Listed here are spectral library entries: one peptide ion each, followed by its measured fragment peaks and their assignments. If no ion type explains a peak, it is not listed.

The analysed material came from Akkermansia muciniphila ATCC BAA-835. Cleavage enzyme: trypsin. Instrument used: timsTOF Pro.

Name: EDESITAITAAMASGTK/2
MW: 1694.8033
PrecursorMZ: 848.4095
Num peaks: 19
443.1372 54 b(4)-H2O+
461.1512 28 b(4)+
556.2145 19 b(5)-H2O+
561.7957 15 y(12)++
574.2294 18 b(5)+
594.2945 33 y(6)+
657.2692 10 b(6)-H2O+
665.3257 18 y(7)+
675.2803 10 b(6)+
728.3139 7 b(7)-H2O+
736.3621 34 y(8)+
774.8846 8 y(16)-H2O++
783.8944 8 y(16)++
837.4095 52 y(9)+
859.3943 7 b(8)+
950.5157 10 y(10)+
1021.5272 33 y(11)+
1122.5830 37 y(12)+
1695.8103 100 p+
Certainty: firm, 99%

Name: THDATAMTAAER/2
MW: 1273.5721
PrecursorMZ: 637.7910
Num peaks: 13
239.1136 4 b(2)+
354.1412 3 b(3)+
425.1744 2 b(4)+
526.2233 2 b(5)+
547.2836 2 y(5)+
587.2677 4 y(11)++
597.2554 2 b(6)+
678.3190 3 y(6)+
749.3597 4 y(7)+
850.4050 6 y(8)+
921.4446 4 y(9)+
1036.4722 7 y(10)+
1274.5754 100 p+
Certainty: firm, 99%

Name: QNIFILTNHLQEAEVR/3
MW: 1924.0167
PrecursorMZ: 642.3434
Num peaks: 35
226.0812 3 b(2)-NH3+
243.1074 5 b(2)+
261.1587 6 internal IF
274.1902 6 y(2)+
338.1785 9 b(3)-H2O+
339.1655 20 b(3)-NH3+
356.1973 8 b(3)+
474.2643 8 y(4)+
486.2322 20 b(4)-NH3+
491.2547 3 y(8)++
539.2708 3 y(9)-H2O++
588.8291 2 b(10)-H2O++
589.3301 5 b(10)-NH3++
598.3383 5 b(5)-H2O+
603.3016 9 y(5)+
646.3316 8 y(11)-H2O++
726.3946 10 b(12)++
729.4188 3 b(6)+
731.3638 26 y(6)+
813.4460 3 b(7)-NH3+
844.4474 20 y(7)+
981.5198 5 y(8)+
1095.5441 12 y(9)+
1178.5712 6 y(10)-H2O+
1196.5988 41 y(10)+
1291.6526 13 y(11)-H2O+
1309.6832 100 y(11)+
1404.7467 12 y(12)-H2O+
1422.7671 80 y(12)+
1551.8197 10 y(13)-H2O+
1569.8333 97 y(13)+
1665.9045 5 y(14)-NH3+
1682.9203 31 y(14)+
1796.9542 8 y(15)+
1925.0144 25 p+
Certainty: firm, 99%

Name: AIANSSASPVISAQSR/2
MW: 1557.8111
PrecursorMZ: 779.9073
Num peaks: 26
370.2108 12 b(4)+
390.2076 9 y(3)+
457.2394 26 b(5)+
461.2442 15 y(4)+
499.2826 9 y(10)-H2O++
526.2623 15 b(6)-H2O+
544.2711 19 b(6)+
548.2774 68 y(5)+
615.3092 22 b(7)+
652.3362 10 y(13)++
661.3583 27 y(6)+
674.3409 6 a(8)+
684.3242 26 b(8)-H2O+
685.3185 14 b(8)-NH3+
687.8502 25 y(14)++
702.3406 41 b(8)+
857.4770 100 y(8)+
898.4626 9 b(10)+
944.5087 45 y(9)+
1011.5507 10 b(11)+
1015.5496 23 y(10)+
1102.5906 22 y(11)+
1189.6261 7 y(12)+
1285.6302 6 y(13)-H2O+
1303.6631 18 y(13)+
1356.6719 16 y(14)-H2O+
Certainty: firm, 99%

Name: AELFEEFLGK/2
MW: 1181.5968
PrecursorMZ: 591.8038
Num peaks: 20
201.0852 4 b(2)+
259.0935 10 internal EE
261.1591 7 internal LF
277.1179 6 internal FE
314.1703 17 b(3)+
317.2203 7 y(3)+
372.1891 4 internal ELF-H2O
390.2014 8 internal ELF
406.1598 10 internal FEE
433.2459 4 a(4)+
461.2386 6 b(4)+
464.2836 15 y(4)+
553.2252 6 internal FEEF
556.2870 4 y(9)++
704.3597 7 y(6)-H2O+
719.3160 3 b(6)+
722.3698 90 y(6)+
869.4360 100 y(7)+
982.5206 50 y(8)+
1182.5935 13 p+
Certainty: firm, 99%